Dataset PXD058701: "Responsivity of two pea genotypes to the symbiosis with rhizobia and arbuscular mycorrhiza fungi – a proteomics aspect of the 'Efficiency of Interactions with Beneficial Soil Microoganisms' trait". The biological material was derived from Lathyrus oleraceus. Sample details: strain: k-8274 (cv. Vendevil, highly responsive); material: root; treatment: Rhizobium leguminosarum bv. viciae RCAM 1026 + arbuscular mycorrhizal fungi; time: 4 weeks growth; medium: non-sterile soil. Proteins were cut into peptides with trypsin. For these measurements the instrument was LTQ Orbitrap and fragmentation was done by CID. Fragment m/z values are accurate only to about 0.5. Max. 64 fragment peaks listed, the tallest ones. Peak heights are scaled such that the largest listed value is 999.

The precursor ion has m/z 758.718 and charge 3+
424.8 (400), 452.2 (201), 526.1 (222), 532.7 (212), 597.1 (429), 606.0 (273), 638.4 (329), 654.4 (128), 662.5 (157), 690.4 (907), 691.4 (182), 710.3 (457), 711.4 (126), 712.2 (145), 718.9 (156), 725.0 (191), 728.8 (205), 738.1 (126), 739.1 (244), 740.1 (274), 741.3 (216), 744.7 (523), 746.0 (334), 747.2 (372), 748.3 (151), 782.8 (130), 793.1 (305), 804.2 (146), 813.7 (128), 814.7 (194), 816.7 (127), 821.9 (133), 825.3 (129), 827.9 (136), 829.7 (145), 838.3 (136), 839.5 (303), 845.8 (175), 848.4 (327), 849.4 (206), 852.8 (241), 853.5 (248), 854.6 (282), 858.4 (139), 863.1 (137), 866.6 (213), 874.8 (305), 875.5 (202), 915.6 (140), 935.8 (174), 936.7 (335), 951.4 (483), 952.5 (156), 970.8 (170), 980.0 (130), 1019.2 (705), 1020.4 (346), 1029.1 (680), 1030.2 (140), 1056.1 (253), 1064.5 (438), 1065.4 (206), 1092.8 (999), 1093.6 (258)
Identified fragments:
m/z 690.4: y6
m/z 853.5: y7
m/z 606.0: y10++
m/z 662.5: y11++
m/z 718.9: y12++
m/z 782.8: y13++
m/z 839.5: y14++
m/z 874.8: y15++
m/z 526.1: b5
m/z 710.3: b7
m/z 838.3: b8
m/z 951.4: b9
m/z 654.4: b12++
m/z 793.1: b14++
m/z 1029.1: b18++
m/z 597.1: b11++ or b6
m/z 1064.5: b10 or b19++
m/z 691.4: y6 iso1
m/z 952.5: b9 iso1
Best hit: [Gln->pyro-Glu]-QATNQALQLLQDNYPEFVAK (prob. 0.90)
Chemical formula: C102H156N26O33
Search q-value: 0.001
Neutral mass: 2273.132 Da
Residues whose order the peaks leave open: Q1-Q5, Q11-D12, P15-V18, A19-K20